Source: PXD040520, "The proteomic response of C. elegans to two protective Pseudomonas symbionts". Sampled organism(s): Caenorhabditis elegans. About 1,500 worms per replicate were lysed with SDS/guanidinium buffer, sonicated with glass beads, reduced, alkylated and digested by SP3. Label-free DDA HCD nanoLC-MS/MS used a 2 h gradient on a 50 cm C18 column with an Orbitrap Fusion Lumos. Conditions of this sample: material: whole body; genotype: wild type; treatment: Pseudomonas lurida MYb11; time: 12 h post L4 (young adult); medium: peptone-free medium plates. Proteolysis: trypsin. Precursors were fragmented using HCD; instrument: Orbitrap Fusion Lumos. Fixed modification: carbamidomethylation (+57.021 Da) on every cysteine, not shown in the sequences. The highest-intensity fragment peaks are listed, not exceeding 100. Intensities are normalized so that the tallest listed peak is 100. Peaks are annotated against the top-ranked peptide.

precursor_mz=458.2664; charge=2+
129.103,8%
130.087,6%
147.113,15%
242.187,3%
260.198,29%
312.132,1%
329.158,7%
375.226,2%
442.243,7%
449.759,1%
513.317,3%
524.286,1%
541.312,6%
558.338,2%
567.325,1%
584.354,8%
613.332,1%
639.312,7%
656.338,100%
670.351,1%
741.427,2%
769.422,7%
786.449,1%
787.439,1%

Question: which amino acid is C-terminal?
Lysine [K].

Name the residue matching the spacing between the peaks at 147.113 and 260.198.
A gap of 113.085 fits leucine or isoleucine (L/I), residue mass 113.084.

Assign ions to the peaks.
129.103 [y1-H2O+]; 130.087 [y1-NH3+]; 147.113 [y1+]; 242.187 [y2-H2O+]; 260.198 [y2+]; 312.132 [b3-NH3+]; 329.158 [b3+]; 375.226 [y3+]; 442.243 [b4+]; 449.759 [parent-NH3++]; 513.317 [a5+]; 524.286 [b5-NH3+]; 541.312 [b5+]; 639.312 [b6-NH3+]; 656.338 [b6+]; 741.427 [a7+]; 769.422 [b7+]

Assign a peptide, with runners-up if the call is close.
RGDLVDIK [firm, 99%]

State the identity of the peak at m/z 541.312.
The m/z 541.312 peak is b5+, meaning the first 5 residues (RGDLV), charge 1+.

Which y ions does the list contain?
y1, y2 and y3.

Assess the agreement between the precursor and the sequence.
Calculation gives m/z 458.2665, hence an error of -0.3 ppm.